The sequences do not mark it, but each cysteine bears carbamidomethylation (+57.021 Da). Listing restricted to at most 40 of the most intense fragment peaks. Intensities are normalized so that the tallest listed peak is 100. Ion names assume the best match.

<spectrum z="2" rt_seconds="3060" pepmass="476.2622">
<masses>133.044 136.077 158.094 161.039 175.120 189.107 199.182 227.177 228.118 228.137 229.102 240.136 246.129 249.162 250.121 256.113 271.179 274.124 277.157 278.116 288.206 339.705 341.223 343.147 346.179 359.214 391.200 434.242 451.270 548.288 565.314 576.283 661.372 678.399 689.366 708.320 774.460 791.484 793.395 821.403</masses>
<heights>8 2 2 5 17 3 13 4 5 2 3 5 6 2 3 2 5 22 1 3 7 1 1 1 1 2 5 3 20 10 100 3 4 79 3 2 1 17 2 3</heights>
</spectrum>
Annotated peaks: y1 = 175.120, y2 = 288.206, y3 = 451.270, y4 = 565.314, y5 = 678.399, y5^2+ = 339.705, y6 = 791.484, b2 = 274.124, y1-17 = 158.094, y2-17 = 271.179, y3-17 = 434.242, y4-17 = 548.288, y5-17 = 661.372, y6-17 = 774.460, b2-18 = 256.113, a1 = 133.044, a2 = 246.129, a3 = 359.214, int. LL-28 = 199.182, int. LL = 227.177, int. LN = 228.137, int. YL-28 = 249.162, int. NY-28 = 250.121, int. YL = 277.157, int. NY = 278.116, int. LLN = 341.223, int. LNY = 391.200, Imm-Y = 136.077
Proposed peptide: CLLNYLR (prob. 0.99)
Mass error: +9.5 ppm | Matched intensity: 90% | Backbone bonds with an ion: 6 of 6 | Observed mass: 950.510 Da | Order not fixed by the main ion series: none

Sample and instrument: Taxonomy: Homo sapiens. Fragment ions were generated by HCD.